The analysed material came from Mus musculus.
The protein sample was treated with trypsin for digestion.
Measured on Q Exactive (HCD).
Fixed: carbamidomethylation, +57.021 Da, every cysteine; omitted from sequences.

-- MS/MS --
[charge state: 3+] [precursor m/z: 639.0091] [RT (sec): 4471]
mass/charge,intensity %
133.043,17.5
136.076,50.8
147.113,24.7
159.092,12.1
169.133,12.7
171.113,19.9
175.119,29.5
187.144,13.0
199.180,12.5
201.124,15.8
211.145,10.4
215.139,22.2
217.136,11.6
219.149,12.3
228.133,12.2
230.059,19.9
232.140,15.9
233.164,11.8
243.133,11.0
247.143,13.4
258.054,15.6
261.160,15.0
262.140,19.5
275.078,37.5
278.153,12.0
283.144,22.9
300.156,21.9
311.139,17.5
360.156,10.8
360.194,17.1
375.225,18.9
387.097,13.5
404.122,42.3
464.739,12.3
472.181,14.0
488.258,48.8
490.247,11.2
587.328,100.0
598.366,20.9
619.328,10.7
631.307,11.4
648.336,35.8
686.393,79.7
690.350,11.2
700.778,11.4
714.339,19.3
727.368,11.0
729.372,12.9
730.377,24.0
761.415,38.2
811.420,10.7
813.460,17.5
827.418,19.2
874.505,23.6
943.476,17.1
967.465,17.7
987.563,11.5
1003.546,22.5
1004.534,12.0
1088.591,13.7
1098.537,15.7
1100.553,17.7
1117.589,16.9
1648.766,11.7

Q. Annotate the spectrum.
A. y1 (175.119), y2 (232.140), y3 (360.194), y4 (488.258), y5 (587.328), y6 (686.393), y9 (987.563), y10 (1088.591), b2 (171.113), b3 (300.156), b7 (714.339), b8 (827.418), b11-H2O (1098.537)

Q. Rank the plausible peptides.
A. LGELDGEITSTLVVQQGR [secure]
Probable co-eluting peptide: CNEIISWLDK, charge 2, m/z 639.31; its peaks: y1 (147.113), y2 (262.140), b2 (275.078), y3 (375.225), b3 (404.122), y5 (648.336), y6 (761.415), y7 (874.505), y8 (1003.546), y9 (1117.589)